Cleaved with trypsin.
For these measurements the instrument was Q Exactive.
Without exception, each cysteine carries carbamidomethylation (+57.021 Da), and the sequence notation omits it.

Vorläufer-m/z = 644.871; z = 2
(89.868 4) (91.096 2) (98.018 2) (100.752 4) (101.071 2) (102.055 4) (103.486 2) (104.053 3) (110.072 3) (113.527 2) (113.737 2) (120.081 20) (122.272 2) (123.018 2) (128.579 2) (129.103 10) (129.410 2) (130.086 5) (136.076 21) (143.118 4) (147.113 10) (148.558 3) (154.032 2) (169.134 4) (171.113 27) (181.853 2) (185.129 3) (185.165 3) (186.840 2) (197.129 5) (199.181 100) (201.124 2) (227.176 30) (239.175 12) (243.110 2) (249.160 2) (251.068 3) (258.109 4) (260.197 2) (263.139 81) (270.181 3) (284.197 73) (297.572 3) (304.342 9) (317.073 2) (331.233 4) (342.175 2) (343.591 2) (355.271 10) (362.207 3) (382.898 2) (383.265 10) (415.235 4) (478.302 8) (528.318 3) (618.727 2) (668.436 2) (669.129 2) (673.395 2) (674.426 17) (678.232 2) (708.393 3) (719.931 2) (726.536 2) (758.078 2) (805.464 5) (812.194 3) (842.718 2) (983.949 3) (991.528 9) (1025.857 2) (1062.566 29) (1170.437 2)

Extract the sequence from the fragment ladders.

The neutral mass calculated from the precursor m/z 644.871 and charge 2+ is 1287.727 Da.

From a start of water plus a proton (19.018), the y ions read from the C-terminal end:
y1 147.113: +128.095 = K
y2 260.197: +113.084 = L/I
y3 331.233: +71.036 = A
y4 478.302: +147.069 = F
y6 674.426: +196.124 = tentatively P + V, order unknown
y7 805.464: +131.038 = M
y 991.528: +186.064 = tentatively W, or A + D, or E + G, order unknown
y 1062.566: +71.038 = A
Step from the last y ion to MH+: 226.17 = a gap consistent with L/I + L/I

Result: [gap 226.17]A[gap 186.064]M[gap 196.124]FALK, incomplete where a mass is shown. Any L could be I.

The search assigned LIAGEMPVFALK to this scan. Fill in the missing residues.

226.17 Da is LI, whose residues add up to 226.168.
186.064 Da is GE, whose residues add up to 186.064.
196.124 Da is PV, whose residues add up to 196.121.
Peptide mass: 1287.726 Da (calculated).

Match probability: 99%
Annotation: 199.18 a(2) | 227.18 b(2) | 1062.57 y(10) | 120.08 F immonium | 674.43 y(6) | 147.11 y(1) | 129.10 y(1)-H2O | 991.53 y(9) | 478.30 y(4) | 805.46 y(7) | 130.09 y(1)-NH3 | 415.24 int. PVFA | 331.23 y(3) | 258.11 int. AGE | 102.06 E immonium | 528.32 int. PVFAL | 104.05 M immonium | 260.20 y(2)